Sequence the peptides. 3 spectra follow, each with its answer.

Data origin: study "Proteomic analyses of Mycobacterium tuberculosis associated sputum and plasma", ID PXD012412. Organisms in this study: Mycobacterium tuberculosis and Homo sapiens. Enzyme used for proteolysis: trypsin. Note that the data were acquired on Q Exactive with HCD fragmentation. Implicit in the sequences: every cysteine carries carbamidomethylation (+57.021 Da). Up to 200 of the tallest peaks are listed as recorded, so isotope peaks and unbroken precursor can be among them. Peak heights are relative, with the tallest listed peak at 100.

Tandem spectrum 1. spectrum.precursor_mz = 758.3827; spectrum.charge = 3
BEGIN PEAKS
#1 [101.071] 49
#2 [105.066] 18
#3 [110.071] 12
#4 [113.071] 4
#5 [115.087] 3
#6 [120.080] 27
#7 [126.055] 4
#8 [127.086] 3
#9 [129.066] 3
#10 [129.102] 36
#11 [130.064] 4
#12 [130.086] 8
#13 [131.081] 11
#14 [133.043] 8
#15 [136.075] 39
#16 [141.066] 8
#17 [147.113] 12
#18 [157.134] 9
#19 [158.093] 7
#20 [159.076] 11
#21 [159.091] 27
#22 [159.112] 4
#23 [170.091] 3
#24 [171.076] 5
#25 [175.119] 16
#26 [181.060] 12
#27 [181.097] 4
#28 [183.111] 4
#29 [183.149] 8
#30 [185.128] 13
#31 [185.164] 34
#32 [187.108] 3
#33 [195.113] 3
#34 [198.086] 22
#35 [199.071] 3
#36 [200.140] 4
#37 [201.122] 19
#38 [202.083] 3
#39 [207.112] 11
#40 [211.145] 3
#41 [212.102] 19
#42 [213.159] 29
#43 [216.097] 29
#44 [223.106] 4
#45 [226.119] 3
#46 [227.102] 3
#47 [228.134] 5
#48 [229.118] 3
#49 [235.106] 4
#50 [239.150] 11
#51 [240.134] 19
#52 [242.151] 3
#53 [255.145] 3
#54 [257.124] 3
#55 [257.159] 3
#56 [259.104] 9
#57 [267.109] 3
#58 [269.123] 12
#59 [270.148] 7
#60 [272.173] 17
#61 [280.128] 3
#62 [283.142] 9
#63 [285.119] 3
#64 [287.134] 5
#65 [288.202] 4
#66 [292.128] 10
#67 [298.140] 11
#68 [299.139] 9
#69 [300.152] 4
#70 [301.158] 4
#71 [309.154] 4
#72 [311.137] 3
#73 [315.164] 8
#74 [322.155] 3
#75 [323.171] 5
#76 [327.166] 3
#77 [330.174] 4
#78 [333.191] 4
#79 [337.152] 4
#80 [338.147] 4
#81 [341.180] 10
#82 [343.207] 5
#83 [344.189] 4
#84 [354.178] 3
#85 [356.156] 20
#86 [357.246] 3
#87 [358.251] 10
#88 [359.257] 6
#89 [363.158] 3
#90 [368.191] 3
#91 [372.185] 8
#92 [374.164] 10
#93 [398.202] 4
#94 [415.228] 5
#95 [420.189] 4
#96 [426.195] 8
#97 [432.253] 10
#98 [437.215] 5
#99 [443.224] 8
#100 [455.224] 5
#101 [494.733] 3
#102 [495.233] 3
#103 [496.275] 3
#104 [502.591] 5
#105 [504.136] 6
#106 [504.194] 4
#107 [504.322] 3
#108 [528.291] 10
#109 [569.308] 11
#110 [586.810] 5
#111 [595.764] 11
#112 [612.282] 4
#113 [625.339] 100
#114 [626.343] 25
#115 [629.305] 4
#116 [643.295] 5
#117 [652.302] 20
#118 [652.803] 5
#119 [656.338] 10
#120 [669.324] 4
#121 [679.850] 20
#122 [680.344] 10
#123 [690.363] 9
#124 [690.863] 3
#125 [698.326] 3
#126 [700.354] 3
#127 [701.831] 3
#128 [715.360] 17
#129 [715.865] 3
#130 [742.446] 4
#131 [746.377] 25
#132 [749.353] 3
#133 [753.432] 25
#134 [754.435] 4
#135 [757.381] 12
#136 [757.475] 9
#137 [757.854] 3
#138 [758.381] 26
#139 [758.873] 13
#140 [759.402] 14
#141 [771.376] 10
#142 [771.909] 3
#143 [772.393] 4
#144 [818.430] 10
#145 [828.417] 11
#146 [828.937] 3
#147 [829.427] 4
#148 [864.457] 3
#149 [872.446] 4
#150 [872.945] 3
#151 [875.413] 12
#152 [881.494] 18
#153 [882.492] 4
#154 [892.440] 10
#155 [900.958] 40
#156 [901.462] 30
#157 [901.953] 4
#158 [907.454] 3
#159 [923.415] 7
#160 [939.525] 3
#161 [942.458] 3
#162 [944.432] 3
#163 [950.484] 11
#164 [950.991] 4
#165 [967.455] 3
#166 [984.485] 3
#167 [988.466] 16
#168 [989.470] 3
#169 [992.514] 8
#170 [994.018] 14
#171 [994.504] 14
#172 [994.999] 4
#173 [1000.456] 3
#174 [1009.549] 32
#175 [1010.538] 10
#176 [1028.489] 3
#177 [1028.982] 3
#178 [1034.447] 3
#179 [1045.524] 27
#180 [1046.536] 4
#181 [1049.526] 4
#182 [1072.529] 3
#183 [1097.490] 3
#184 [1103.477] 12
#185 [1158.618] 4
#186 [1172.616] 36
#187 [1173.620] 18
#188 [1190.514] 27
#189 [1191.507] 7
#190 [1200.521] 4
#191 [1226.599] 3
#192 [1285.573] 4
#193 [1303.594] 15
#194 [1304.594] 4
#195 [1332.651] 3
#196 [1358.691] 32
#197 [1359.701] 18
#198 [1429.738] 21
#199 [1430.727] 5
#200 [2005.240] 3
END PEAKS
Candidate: TSASGPTRLVLSDCATSHGSLR 90%
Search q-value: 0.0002
Peak assignments: {"110.071": "imm H", "133.043": "imm C(cam)", "158.093": "y1-17", "171.076": "b2-18", "175.119": "y1", "288.202": "y2", "415.228": "y4-17", "432.253": "y4", "494.733": "y9^2+", "495.233": "y9^2+ M+1", "569.308": "y5", "595.764": "y11^2+", "643.295": "y12-18^2+", "652.302": "y12^2+", "652.803": "y12^2+ M+1", "656.338": "y6", "701.831": "y13^2+", "828.417": "y8", "829.427": "y8 M+1", "988.466": "y9", "989.470": "y9 M+1", "1103.477": "y10", "1190.514": "y11", "1191.507": "y11 M+1", "1285.573": "y12-18", "1303.594": "y12", "1304.594": "y12 M+1"}

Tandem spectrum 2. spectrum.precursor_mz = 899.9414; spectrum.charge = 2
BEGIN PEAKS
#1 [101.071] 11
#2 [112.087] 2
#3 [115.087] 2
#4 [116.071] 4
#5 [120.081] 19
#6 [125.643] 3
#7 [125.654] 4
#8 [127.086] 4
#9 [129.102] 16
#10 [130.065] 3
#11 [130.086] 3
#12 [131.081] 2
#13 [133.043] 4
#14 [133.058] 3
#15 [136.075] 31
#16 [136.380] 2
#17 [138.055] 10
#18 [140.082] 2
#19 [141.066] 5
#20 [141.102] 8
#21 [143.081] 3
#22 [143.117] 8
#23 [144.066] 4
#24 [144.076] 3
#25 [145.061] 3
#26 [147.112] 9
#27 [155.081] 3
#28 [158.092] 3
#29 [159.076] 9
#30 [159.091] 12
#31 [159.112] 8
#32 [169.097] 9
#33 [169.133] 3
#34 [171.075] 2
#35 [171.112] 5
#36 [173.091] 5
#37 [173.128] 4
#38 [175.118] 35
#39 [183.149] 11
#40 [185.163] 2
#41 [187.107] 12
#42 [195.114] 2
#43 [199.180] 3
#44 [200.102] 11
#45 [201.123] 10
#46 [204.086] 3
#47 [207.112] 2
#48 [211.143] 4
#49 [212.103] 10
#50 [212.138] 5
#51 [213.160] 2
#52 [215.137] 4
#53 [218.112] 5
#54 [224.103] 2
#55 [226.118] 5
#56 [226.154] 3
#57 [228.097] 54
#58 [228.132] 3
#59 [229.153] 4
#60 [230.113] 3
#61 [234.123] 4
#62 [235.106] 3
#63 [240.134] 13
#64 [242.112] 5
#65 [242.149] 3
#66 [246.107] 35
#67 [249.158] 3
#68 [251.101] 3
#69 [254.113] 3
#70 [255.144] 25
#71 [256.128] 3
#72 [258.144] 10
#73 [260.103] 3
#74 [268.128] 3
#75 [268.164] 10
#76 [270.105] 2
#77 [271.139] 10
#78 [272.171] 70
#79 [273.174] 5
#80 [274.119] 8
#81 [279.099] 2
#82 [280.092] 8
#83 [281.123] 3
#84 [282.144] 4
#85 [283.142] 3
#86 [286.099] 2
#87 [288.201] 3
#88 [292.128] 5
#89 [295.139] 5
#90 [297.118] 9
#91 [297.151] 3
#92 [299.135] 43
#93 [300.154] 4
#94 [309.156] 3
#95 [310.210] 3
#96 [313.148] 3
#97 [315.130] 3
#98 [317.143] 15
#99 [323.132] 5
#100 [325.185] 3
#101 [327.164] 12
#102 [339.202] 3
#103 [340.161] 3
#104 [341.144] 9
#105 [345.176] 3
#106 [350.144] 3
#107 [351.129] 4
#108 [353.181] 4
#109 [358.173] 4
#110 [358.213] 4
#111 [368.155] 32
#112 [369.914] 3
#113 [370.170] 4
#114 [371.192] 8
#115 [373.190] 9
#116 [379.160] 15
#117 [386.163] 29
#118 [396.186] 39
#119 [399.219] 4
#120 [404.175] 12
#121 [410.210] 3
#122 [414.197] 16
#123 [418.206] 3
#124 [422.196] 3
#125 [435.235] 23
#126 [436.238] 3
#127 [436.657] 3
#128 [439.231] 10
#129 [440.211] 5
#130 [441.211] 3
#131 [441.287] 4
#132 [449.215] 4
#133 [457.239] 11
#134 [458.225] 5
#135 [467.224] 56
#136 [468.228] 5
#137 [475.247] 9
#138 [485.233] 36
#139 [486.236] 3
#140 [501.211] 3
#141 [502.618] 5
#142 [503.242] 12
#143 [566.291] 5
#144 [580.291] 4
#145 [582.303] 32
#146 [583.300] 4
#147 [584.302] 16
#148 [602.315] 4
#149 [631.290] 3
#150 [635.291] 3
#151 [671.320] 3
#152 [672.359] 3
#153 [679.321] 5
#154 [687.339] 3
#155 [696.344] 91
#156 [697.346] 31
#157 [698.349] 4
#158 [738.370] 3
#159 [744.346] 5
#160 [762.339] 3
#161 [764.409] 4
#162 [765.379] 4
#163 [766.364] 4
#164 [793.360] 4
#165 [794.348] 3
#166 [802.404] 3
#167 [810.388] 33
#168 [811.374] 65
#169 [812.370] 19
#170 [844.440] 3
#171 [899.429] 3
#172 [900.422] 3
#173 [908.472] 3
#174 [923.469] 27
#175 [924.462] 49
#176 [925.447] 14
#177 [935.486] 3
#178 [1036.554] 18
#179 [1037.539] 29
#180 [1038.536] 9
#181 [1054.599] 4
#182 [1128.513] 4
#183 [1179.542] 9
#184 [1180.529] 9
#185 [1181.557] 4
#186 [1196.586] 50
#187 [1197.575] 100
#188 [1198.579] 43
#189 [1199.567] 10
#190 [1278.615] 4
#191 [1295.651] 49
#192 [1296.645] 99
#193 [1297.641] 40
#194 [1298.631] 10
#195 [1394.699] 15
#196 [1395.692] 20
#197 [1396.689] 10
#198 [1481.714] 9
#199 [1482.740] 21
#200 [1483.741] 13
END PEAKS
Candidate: SGTASVVCLLN(deam)NFYPR 98%
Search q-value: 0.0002
Peak assignments: {"112.087": "imm R-17", "120.081": "imm F", "131.081": "internal GT-28", "133.043": "imm C(cam)", "136.075": "imm Y", "141.066": "internal GT-18", "145.061": "b2", "155.081": "internal TA-18", "158.092": "y1-17", "159.076": "internal GT", "159.112": "internal SV-28", "169.097": "internal SV-18", "173.091": "internal TA", "175.118": "y1", "187.107": "internal SV", "212.103": "internal GTA-18", "218.112": "a3", "228.097": "b3-18", "230.113": "internal GTA", "240.134": "internal ASV-18", "246.107": "b3", "255.144": "y2-17", "258.144": "internal ASV", "260.103": "internal VC", "272.171": "y2", "273.174": "y2 M+1", "274.119": "internal CL", "299.135": "b4-18", "317.143": "b4", "373.190": "internal VCL", "386.163": "b5-18", "404.175": "b5", "418.206": "y3-17", "435.235": "y3", "436.238": "y3 M+1", "475.247": "a6", "485.233": "b6-18", "486.236": "b6-18 M+1", "503.242": "b6", "582.303": "y4", "584.302": "b7-18", "602.315": "b7", "679.321": "y5-17", "696.344": "y5", "697.346": "y5 M+1", "698.349": "y5 M+2", "744.346": "b8-18", "762.339": "b8", "794.348": "y6-17", "811.374": "y6", "924.462": "y7", "1037.539": "y8", "1038.536": "y8 M+1", "1180.529": "y9-17", "1197.575": "y9", "1198.579": "y9 M+1", "1199.567": "b12-18", "1296.645": "y10", "1297.641": "y10 M+1", "1395.692": "y11", "1396.689": "y11 M+1", "1482.740": "y12", "1483.741": "y12 M+1"}

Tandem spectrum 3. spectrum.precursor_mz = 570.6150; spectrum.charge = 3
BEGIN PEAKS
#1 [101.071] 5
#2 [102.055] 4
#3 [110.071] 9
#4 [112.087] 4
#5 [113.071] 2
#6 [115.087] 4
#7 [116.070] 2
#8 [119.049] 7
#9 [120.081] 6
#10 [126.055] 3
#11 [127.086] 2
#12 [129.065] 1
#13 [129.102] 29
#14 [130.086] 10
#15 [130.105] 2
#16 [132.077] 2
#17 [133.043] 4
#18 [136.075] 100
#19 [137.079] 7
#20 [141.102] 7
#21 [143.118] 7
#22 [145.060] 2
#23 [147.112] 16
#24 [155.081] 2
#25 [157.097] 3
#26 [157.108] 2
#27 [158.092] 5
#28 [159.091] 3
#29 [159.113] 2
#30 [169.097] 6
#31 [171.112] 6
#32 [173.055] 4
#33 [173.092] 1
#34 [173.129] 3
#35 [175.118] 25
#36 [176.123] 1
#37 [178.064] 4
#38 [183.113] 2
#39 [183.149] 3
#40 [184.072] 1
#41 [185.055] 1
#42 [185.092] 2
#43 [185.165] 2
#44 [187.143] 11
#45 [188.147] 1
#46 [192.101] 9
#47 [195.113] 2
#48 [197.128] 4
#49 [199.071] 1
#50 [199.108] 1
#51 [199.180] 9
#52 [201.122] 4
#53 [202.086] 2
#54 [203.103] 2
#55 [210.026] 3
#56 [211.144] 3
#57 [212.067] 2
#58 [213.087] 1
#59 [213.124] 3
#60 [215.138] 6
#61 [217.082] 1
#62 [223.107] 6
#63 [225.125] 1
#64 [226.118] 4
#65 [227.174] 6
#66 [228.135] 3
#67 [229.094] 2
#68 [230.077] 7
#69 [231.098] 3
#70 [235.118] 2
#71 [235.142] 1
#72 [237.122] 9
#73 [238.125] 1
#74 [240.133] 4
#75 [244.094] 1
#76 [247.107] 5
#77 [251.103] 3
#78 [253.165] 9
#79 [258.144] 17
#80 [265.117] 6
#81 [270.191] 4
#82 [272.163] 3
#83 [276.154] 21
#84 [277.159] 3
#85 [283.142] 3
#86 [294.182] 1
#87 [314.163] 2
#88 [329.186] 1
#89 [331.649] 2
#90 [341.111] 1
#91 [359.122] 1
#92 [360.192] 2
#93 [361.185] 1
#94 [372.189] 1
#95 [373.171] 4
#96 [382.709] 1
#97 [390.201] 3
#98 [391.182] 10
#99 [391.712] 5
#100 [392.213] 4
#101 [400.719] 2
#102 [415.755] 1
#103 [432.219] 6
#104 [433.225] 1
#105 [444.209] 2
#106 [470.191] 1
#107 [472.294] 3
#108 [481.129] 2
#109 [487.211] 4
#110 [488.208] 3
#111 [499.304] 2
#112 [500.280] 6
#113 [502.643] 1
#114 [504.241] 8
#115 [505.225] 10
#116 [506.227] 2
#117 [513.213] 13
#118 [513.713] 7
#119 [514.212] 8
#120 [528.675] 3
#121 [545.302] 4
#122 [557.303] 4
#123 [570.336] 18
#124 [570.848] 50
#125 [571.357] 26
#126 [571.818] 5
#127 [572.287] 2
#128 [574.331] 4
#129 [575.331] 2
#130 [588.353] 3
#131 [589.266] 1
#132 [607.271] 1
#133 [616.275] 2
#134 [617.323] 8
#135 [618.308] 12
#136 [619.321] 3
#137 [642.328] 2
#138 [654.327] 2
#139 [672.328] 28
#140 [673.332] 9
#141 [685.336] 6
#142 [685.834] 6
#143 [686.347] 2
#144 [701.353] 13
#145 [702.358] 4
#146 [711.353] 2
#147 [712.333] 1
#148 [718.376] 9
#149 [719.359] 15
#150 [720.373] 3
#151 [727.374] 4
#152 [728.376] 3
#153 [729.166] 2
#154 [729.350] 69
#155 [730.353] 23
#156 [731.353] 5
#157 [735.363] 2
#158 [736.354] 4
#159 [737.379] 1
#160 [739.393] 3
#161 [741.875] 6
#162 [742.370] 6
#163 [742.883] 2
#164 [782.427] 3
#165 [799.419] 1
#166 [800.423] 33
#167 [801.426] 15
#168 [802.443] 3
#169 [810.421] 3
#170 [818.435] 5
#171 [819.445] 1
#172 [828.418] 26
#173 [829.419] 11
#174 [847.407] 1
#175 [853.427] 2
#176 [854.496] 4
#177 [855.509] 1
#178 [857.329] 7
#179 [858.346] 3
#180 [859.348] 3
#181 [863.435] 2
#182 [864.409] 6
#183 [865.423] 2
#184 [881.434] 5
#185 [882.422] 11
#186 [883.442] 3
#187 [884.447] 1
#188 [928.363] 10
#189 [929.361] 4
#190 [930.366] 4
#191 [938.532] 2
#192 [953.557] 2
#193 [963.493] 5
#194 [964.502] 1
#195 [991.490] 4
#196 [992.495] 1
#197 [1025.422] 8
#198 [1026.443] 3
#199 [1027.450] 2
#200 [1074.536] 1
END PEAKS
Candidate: LRTEGDGVYTLNN(deam)EK 85%; LRTEGDGVYTLN(deam)NEK 10%
These differ only in where the modification sits.
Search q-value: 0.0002
Peak assignments for the leading candidate: {"102.055": "imm E", "112.087": "imm R-17", "127.086": "b2-17^2+", "129.102": "y1-18", "130.086": "y1-17", "130.105": "y1-18 M+1", "136.075": "imm Y", "137.079": "imm Y M+1", "145.060": "internal GD-28", "147.112": "y1", "157.097": "internal GV", "173.055": "internal GD", "187.143": "internal TL-28", "188.147": "internal TL-28 M+1", "197.128": "internal TL-18", "203.103": "internal TE-28", "213.087": "internal TE-18", "215.138": "internal TL", "228.135": "internal LN", "230.077": "internal NN(deam)", "231.098": "internal TE", "237.122": "internal YT-28", "238.125": "internal YT-28 M+1", "247.107": "internal YT-18", "253.165": "b2-17", "258.144": "y2-18", "265.117": "internal YT", "270.191": "b2", "276.154": "y2", "277.159": "y2 M+1", "373.171": "y3-18", "391.182": "y3", "444.209": "internal TLNN(deam)", "487.211": "y4-18", "500.280": "b4", "505.225": "y4", "506.227": "y4 M+1", "557.303": "b5", "618.308": "y5", "672.328": "b6", "673.332": "b6 M+1", "701.353": "a7", "702.358": "a7 M+1", "719.359": "y6", "729.350": "b7", "730.353": "b7 M+1", "731.353": "b7 M+2", "800.423": "a8", "801.426": "a8 M+1", "828.418": "b8", "829.419": "b8 M+1", "864.409": "y7-18", "882.422": "y7", "963.493": "a9", "964.502": "a9 M+1", "991.490": "b9", "992.495": "b9 M+1"}